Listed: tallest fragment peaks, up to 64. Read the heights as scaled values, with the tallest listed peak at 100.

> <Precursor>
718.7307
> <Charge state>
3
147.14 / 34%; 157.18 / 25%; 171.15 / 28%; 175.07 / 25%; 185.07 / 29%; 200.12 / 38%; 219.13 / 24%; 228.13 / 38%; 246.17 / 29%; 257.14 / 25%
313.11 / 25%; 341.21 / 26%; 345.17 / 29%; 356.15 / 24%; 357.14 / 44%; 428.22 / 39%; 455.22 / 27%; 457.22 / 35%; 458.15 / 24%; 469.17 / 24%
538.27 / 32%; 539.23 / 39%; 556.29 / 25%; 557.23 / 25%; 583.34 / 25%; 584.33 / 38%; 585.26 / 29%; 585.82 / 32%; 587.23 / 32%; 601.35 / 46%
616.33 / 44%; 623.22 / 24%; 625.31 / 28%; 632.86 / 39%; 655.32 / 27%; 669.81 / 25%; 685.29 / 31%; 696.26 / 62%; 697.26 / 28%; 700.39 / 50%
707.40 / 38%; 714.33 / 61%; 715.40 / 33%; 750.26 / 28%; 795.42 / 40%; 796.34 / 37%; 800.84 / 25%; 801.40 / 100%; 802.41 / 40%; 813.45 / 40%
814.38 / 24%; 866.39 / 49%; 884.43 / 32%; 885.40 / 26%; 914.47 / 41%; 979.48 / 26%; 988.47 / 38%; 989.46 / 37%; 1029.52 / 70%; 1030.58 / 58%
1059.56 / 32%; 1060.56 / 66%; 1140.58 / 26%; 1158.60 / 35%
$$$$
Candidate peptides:
* QVAQESAVALQDLTVQQVVK (99%)
Modified residues: none
Elemental formula: C93H160N26O32
Calculated monoisotopic mass: 2153.1692 Da
Share of listed intensity explained: 50%
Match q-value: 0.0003
Protein match: Uncharacterized protein (Tery_4353, Q10WM9)
Precursor neutral mass: 2153.170 Da
Order not fixed by the main ion series: Q1-V2, A3-E5, S6-A7, L10-Q11
Assignments:
147.14,y1
246.17,y2
345.17,y3
601.35,y5
700.39,y6
801.40,y7
914.47,y8
1029.52,y9
228.13,b2
556.29,b5
714.33,b7
813.45,b8
884.43,b9
455.22,y4-H2O
583.34,y5-H2O
1140.58,y10-NH3
538.27,b5-H2O
539.23,b5-NH3
625.31,b6-H2O
696.26,b7-H2O
795.42,b8-H2O
866.39,b9-H2O
979.48,b10-H2O
200.12,a2
715.40,b7 M+1
802.41,y7 M+1
814.38,b8 M+1
1030.58,y9 M+1

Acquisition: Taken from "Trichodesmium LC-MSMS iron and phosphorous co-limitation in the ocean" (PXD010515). The sample material stems from Trichodesmium erythraeum IMS101. Sample details: strain: IMS101. Proteolytic enzyme: trypsin. MS instrument: Orbitrap Fusion. Fragment tolerance: 0.5 m/z.